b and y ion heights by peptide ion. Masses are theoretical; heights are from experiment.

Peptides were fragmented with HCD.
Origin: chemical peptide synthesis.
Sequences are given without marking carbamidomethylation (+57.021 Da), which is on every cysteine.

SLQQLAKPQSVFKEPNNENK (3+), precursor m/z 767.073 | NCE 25
715.337	67	y6
765.881	67	y13²⁺
792.941	33	b14²⁺
844.380	33	y7
865.447	100	y15²⁺
921.989	67	y16²⁺
986.018	67	y17²⁺

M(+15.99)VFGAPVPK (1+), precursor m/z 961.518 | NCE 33
147.113	4	y1
244.166	100	y2
247.111	13	b2
343.234	3	y3
394.180	16	b3
440.287	63	y4
451.201	8	b4
511.324	10	y5
522.238	27	b5
568.345	9	y6
619.291	9	b6
715.414	17	y7
718.359	10	b7
814.482	5	y8

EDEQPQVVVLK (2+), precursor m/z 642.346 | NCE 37
147.113	32	y1
245.077	39	b2
260.197	35	y2
359.265	29	y3
374.119	13	b3
391.760	20	y7²⁺
458.334	33	y4
520.311	3	y9²⁺
557.402	20	y5
685.461	9	y6
782.513	100	y7
910.572	2	y8
1039.615	6	y9

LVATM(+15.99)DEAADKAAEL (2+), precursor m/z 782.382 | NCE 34
132.102	13	y1
213.160	100	b2
261.145	6	y2
284.197	25	b3
332.182	2	y3
385.245	6	b4
403.219	2	y4
531.314	23	y5
616.795	2	b12²⁺
640.787	2	y12²⁺
646.341	17	y6
716.835	1	b14²⁺
717.378	19	y7
776.349	3	b7
788.415	19	y8
847.387	2	b8
917.457	10	y9
1032.484	21	y10
1033.451	8	b10
1179.520	7	y11
1232.583	3	b12
1280.568	7	y12
1303.620	3	b13
1351.605	12	y13

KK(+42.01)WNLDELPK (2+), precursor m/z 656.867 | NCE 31
147.113	9	y1
244.166	100	y2
299.208	17	b2
357.250	10	y3
414.224	4	b6²⁺
478.745	2	b7²⁺
485.287	5	b3
486.292	13	y4
592.819	5	y9²⁺
599.330	2	b4
601.319	6	y5
712.414	5	b5
714.403	4	y6
827.441	13	b6
828.446	14	y7
956.484	16	b7
1014.525	33	y8
1069.568	30	b8
1184.631	15	y9

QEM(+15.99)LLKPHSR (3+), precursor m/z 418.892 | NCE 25
175.119	3	y1
200.109	3	y3²⁺
248.635	58	y4²⁺
258.108	6	b2
262.151	8	y2
312.682	47	y5²⁺
369.224	33	y6²⁺
399.210	14	y3
405.144	3	b3
425.767	35	y7²⁺
496.263	100	y4
497.263	21	b8²⁺
499.284	32	y8²⁺
518.228	4	b4
563.805	11	y9²⁺
624.358	9	y5
631.312	2	b5
737.442	3	y6

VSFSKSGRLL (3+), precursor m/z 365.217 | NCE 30
132.102	8	y1
187.108	7	b2
245.186	1	y2
337.221	14	y6²⁺
380.737	30	y7²⁺
401.287	1	y3
454.272	19	y8²⁺
458.309	22	y4
497.788	52	y9²⁺
545.341	100	y5
673.436	30	y6
760.468	72	y7

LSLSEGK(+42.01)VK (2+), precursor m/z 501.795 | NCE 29
147.113	4	y1
201.123	46	b2
246.181	4	y2
314.207	1	b3
345.195	2	y6²⁺
401.239	2	b4
401.737	12	y7²⁺
416.287	2	y3
445.253	1	y8²⁺
473.308	25	y4
602.351	32	y5
689.383	100	y6
802.467	74	y7
889.499	60	y8

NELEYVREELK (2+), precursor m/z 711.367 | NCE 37
147.113	34	y1
244.093	100	b2
260.197	26	y2
357.177	32	b3
389.239	2	y3
468.761	3	y7²⁺
486.219	7	b4
518.282	4	y4
533.282	4	y8²⁺
589.824	9	y9²⁺
654.346	3	y10²⁺
674.383	16	y5
773.452	19	y6
904.452	3	b7
936.515	48	y7
1033.495	5	b8
1065.557	58	y8
1162.537	19	b9
1178.642	40	y9
1275.622	3	b10
1307.684	2	y10

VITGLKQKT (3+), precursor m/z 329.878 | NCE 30
120.066	52	y1
213.160	21	b2
248.160	25	y2
309.203	13	y5²⁺
337.713	86	y6²⁺
376.219	23	y3
388.237	100	y7²⁺
444.779	12	y8²⁺
504.314	59	y4
674.420	84	y6
775.467	60	y7

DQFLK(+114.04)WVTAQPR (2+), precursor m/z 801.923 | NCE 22
175.119	4	y1
244.093	21	b2
272.172	63	y2
391.161	45	b3
400.230	37	y3
471.267	29	y4
504.245	26	b4
550.304	7	y8²⁺
572.315	88	y5
606.846	11	y9²⁺
671.383	47	y6
680.380	54	y10²⁺
744.410	13	y11²⁺
746.383	49	b5
857.463	100	y7
932.462	22	b6
1031.531	42	b7
1099.601	53	y8
1132.579	20	b8
1203.616	24	b9
1212.685	16	y9
1331.674	43	b10
1359.753	8	y10

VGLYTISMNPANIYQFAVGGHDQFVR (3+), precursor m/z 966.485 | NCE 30
157.097	5	b2
175.119	24	y1
270.181	44	b3
274.187	5	y2
421.256	3	y3
429.714	2	y7²⁺
433.245	7	b4
458.225	6	y8²⁺
507.759	2	y9²⁺
534.292	9	b5
543.278	6	y10²⁺
549.314	29	y4
647.376	3	b6
664.341	16	y5
762.373	9	y13²⁺
801.400	13	y6
818.915	2	y14²⁺
858.422	22	y7
875.937	6	y15²⁺
911.455	6	y16²⁺
915.443	100	y8
959.982	85	y17²⁺
979.492	5	b9
1014.512	41	y9
1017.003	25	y18²⁺
1082.523	14	y19²⁺
1085.549	47	y10
1117.557	8	b21²⁺
1126.039	34	y20²⁺
1182.581	17	y21²⁺
1232.617	39	y11
1233.105	12	y22²⁺
1261.625	3	b12
1360.676	26	y12
1523.739	33	y13
1636.823	6	y14

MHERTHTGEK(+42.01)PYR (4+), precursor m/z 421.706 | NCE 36
175.119	39	y1
218.121	16	y3²⁺
269.107	22	b2
338.182	28	y2
396.682	9	b6²⁺
398.149	3	b3
435.235	100	y3
447.206	6	b7²⁺
475.717	9	b8²⁺
540.238	12	b9²⁺
554.250	2	b4
605.341	5	y4
655.298	3	b5
734.383	1	y5
792.357	13	b6

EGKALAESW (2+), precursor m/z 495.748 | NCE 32
205.097	100	y1
292.129	80	y2
315.166	4	b3
350.187	8	b7²⁺
386.203	12	b4
402.716	1	y7²⁺
492.209	1	y4
499.287	13	b5
570.325	10	b6
699.367	12	b7
786.399	13	b8
804.425	1	y7
861.446	2	y8